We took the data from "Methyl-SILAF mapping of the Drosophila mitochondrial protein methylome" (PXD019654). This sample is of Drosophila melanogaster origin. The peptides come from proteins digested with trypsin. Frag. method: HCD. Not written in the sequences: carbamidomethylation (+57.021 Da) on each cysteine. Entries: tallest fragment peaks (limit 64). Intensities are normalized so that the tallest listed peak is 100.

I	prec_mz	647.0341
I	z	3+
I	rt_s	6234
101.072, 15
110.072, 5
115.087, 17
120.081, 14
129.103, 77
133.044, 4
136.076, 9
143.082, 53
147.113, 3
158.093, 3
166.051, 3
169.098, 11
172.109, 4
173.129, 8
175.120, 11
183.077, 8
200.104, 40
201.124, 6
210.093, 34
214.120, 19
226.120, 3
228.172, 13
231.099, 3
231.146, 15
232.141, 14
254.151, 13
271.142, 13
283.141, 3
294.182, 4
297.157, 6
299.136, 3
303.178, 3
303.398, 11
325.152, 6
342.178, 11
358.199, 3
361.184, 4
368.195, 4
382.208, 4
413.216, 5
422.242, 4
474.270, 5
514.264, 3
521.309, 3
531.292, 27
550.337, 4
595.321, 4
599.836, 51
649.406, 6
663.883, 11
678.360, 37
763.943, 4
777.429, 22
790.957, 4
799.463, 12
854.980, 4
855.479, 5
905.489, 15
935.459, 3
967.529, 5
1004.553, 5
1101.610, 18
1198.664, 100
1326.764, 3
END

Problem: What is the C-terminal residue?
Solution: It is arginine (R).

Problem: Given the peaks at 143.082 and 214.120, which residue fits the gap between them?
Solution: The observed gap, 71.038, agrees with the residue mass of alanine (A), 71.037.

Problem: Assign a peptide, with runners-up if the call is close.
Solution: AAAQATVKPPVQVFGLEGR
Confidence: very strong, 99%

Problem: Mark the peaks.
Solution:
101.072	imm. Q
115.087	a(2)
120.081	imm. F
143.082	b(2)
158.093	y(1)-NH3
172.109	internal AQ-CO
173.129	internal TV-CO
175.120	y(1)
200.104	internal AQ
201.124	internal TV
214.120	b(3)
228.172	internal VK
232.141	y(2)
271.142	internal AAQ
294.182	internal PPV
325.152	b(4)-NH3
342.178	b(4)
361.184	y(3)
413.216	b(5)
422.242	internal PPVQ
474.270	y(4)
514.264	b(6)
521.309	internal PPVQV
531.292	y(5)
595.321	b(7)-H2O
599.836	y(11)(2+)
663.883	y(12)(2+)
678.360	y(6)
763.943	y(14)(2+)
777.429	y(7)
799.463	y(15)(2+)
854.980	y(16)-NH3(2+)
855.479	y(16)-NH3(2+) M+1
905.489	y(8)
1004.553	y(9)
1101.610	y(10)
1198.664	y(11)
1326.764	y(12)

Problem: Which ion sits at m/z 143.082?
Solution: You are looking at b(2) at m/z 143.082, which corresponds to the first 2 residues (AA), charge 1+.

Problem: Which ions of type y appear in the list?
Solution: y1, y2, y3, y4, y5, y6, y7, y8, y9, y10, y11, y12, y14 and y15.

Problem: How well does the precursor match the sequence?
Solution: Theoretical m/z = 647.0302, thus error = +6.1 ppm.